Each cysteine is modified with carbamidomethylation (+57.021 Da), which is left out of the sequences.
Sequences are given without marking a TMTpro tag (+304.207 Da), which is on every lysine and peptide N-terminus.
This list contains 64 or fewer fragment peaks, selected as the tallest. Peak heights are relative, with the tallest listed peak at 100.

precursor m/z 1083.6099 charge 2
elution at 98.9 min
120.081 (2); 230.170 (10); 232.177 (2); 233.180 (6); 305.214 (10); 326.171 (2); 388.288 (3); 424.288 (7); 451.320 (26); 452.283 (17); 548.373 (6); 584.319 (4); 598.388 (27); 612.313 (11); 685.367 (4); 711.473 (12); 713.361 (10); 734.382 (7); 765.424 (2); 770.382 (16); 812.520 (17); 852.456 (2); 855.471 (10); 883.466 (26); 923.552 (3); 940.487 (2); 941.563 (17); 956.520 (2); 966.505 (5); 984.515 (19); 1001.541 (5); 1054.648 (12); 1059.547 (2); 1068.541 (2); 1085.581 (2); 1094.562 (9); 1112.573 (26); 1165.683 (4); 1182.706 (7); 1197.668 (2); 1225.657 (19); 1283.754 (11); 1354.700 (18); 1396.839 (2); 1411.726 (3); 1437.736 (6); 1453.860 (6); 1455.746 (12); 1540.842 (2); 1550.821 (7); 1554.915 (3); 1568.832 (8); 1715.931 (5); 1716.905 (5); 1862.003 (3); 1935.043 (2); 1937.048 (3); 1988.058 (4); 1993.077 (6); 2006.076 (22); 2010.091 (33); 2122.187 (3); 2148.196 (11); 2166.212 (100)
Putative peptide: FCTGLTQIETLFK
ID confidence: 99%
Not ruled out: none
Mods: only the fixed ones
Calculated mass: 2165.2052 Da
Precursor mass error: +0.0 ppm
Cleavages seen: 12 of 12
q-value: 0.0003
From protein: Creatine kinase B-type (Ckb, P07335)
Location: 253-265
Measured neutral mass: 2165.205 Da
Residues whose order the peaks leave open: none
Marked peaks:
  120.08 imm(F)
  305.21 cleaved tag
  424.29 a1
  451.32 y1
  452.28 b1
  584.32 a2
  598.39 y2
  612.31 b2
  685.37 a3
  711.47 y3
  713.36 b3
  770.38 b4
  812.52 y4
  855.47 a5
  883.47 b5
  923.55 y5-H2O
  941.56 y5
  956.52 a6
  966.51 b6-H2O
  984.52 b6
  1054.65 y6
  1094.56 b7-H2O
  1112.57 b7
  1165.68 y7-NH3
  1182.71 y7
  1197.67 a8
  1225.66 b8
  1283.75 y8
  1354.70 b9
  1396.84 y9
  1437.74 b10-H2O
  1453.86 y10
  1455.75 b10
  1540.84 a11
  1550.82 b11-H2O
  1554.92 y11
  1568.83 b11
  2166.21 prec

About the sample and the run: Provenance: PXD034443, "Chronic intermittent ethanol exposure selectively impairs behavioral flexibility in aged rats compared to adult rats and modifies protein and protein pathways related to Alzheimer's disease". The biological source of the sample is Rattus norvegicus. Sample conditions: material: hippocampus; time: young adult (8 weeks old at start); tmt mix: ethanol gavage and water gavage rats; fraction: 18. The digest was prepared with trypsin. The instrument used was Q Exactive HF.